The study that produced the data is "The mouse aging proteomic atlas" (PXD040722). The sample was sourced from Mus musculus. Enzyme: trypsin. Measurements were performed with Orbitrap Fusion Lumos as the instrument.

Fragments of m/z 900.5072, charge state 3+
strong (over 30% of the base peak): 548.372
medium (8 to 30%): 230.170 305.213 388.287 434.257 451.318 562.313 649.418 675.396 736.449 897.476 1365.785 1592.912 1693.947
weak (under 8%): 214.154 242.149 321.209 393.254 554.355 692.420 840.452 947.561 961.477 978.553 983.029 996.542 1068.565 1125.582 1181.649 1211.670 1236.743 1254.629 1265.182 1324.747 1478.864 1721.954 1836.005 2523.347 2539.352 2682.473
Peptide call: (+304.21)-EQLK(+304.21)EELNENQSTPK(+304.21) [almost certain, 99%]
Mods: a TMTpro tag on the N-terminus, a TMTpro tag on K4 and a TMTpro tag on K15
Elemental formula: C98[13C]21H198N24[15N]6O39
Calculated monoisotopic mass: 2698.4959 Da
Share of listed intensity explained: 64%
Bond coverage: 14 of 14
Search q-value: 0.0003
Protein match: Serine/threonine-protein kinase TAO1 (Taok1, Q5F2E8)
Measured neutral mass: 2698.500 Da
Residues the ladder does not order: none
Interpreted peaks:
- int QL-CO, 214.154
- int QL, 242.149
- intact tag, 305.213
- b1+, 434.257
- y1+, 451.318
- y2+, 548.372
- b4++, 554.355
- b2+, 562.313
- y3+, 649.418
- b3+, 675.396
- y4+, 736.449
- y6+, 978.553
- b5+, 1236.743
- b6+, 1365.785
- b7+, 1478.864
- b8+, 1592.912
- b9+, 1721.954
- b10+, 1836.005